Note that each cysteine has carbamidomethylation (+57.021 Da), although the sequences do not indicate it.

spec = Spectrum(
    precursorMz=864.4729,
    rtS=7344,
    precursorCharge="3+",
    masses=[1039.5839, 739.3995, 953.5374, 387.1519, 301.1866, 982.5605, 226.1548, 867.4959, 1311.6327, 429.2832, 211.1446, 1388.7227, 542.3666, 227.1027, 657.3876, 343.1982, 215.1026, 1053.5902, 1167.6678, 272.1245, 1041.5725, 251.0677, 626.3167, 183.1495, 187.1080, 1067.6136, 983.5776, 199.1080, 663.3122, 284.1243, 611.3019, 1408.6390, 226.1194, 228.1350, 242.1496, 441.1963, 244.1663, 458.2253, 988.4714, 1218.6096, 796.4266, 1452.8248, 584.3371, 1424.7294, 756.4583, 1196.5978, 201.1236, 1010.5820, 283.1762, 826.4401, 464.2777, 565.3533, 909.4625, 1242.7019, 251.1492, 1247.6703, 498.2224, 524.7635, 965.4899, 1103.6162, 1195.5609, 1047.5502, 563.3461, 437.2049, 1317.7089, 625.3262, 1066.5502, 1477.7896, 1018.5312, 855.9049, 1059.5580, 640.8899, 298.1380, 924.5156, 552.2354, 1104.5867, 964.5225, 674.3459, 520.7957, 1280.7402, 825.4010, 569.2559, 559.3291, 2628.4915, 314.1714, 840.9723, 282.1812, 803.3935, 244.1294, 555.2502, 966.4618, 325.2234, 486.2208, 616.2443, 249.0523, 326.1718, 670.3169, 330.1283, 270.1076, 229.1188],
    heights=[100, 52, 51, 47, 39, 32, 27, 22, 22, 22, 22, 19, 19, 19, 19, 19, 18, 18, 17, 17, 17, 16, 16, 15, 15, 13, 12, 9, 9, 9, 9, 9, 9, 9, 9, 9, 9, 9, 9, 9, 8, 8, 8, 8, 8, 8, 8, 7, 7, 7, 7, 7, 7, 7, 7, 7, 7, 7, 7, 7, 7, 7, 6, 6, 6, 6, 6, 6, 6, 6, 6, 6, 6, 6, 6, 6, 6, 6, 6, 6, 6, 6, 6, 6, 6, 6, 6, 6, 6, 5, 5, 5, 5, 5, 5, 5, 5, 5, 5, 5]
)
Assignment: GDVDVSLPKVEGDLKGPEVDIKGPK [0.99]
Monoisotopic mass: 2590.3854 Da
Mass error: +4.4 ppm
Bond coverage: 17 of 24
Source protein: Neuroblast differentiation-associated protein AHNAK (AHNAK, Q09666)
Organism: Homo sapiens
Order taken from the database: G1-V3, S6-L7, P8-K9, V10-E11, P17-E18, P24-K25
Peak identities: {"183.1495": "internal LP-CO", "187.1080": "internal VS", "199.1080": "internal PE-CO", "201.1236": "internal SL", "211.1446": "internal LP", "215.1026": "internal DV", "226.1548": "y2-H2O", "227.1027": "internal PE", "229.1188": "internal VE", "244.1294": "a3", "244.1663": "y2", "272.1245": "b3", "283.1762": "y3-H2O", "284.1243": "internal GPE", "301.1866": "y3", "314.1714": "internal VDV", "325.2234": "internal PKV", "326.1718": "internal PEV", "330.1283": "internal DVD", "387.1519": "b4", "429.2832": "y4", "441.1963": "internal PEVD", "458.2253": "a5", "486.2208": "b5", "542.3666": "y5", "555.2502": "b6-H2O", "584.3371": "y11²⁺", "626.3167": "internal PKVEGD", "640.8899": "y12²⁺", "657.3876": "y6", "756.4583": "y7", "796.4266": "b16-H2O²⁺", "840.9723": "y16²⁺", "867.4959": "y8-H2O", "909.4625": "b18-H2O²⁺", "953.5374": "y18²⁺", "982.5605": "y9", "1039.5839": "y10", "1053.5902": "y20²⁺", "1167.6678": "y11", "1196.5978": "b12", "1280.7402": "y12", "1311.6327": "b13", "1424.7294": "b14", "1452.8248": "y14"}

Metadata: Sample source (organism): Homo sapiens. The sample: material: colon mucosa biopsy; clinical group: rheumatoid arthritis, gastrointestinal healthy; method: label-free LC-MS/MS, Q Exactive Plus, positive DDA. The digestion used trypsin. Fragmentation used: HCD.